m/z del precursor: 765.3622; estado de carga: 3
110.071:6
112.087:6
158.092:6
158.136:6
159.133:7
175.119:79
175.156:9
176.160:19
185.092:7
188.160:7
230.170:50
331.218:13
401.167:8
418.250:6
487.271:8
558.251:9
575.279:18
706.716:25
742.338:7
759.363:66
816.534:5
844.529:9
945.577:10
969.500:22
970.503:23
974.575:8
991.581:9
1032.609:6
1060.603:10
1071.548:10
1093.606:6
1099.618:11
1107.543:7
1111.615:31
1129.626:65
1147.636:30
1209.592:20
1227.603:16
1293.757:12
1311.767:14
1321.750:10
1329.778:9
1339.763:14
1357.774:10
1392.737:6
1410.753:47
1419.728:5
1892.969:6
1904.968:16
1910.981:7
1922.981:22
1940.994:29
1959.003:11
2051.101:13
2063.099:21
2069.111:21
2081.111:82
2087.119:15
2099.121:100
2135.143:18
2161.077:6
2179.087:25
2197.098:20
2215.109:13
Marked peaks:
* 112.087 = R-NH3 immonium
* 158.092 = y1-NH3
* 175.119 = y1
* 230.170 = tag ion
* 331.218 = b1
* 401.167 = internal PTSD
* 418.250 = b2
* 487.271 = b3-H2O
* 558.251 = y5-NH3
* 575.279 = y5
* 742.338 = y7-NH3
* 759.363 = y7
* 844.529 = b4-H2O
* 969.500 = y9
* 970.503 = y9 iso1
* 991.581 = b5
* 1060.603 = b6-H3PO4
* 1227.603 = b7-H3PO4
Ranking:
1. [TMT6plex]-TSSK[TMT6plex]ES[Phospho]S[Phospho]PIPSPTSDR: 0.65
2. [TMT6plex]-TSS[Phospho]K[TMT6plex]ESS[Phospho]PIPSPTSDR: 0.35
The site of the modification is ambiguous.
From protein: Spectrin beta chain, non-erythrocytic 1 (SPTBN1, Q01082) | Protein positions: 2159-2174 | Organism: Homo sapiens | Measured neutral mass: 2293.065 Da

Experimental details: The biological source of the sample is Homo sapiens. The sample: strain: SPC2 induced pluripotent stem cell line; material: iPSC-derived alveolar epithelial type 2 cells; time: day 113 of differentiation; medium: CK+DCI medium, 3D Matrigel alveolospheres. Digested with trypsin. The experiment used Q Exactive HF-X as its mass spectrometer. Fragment peaks have been charge-reduced to 1+ wherever their charge could be determined.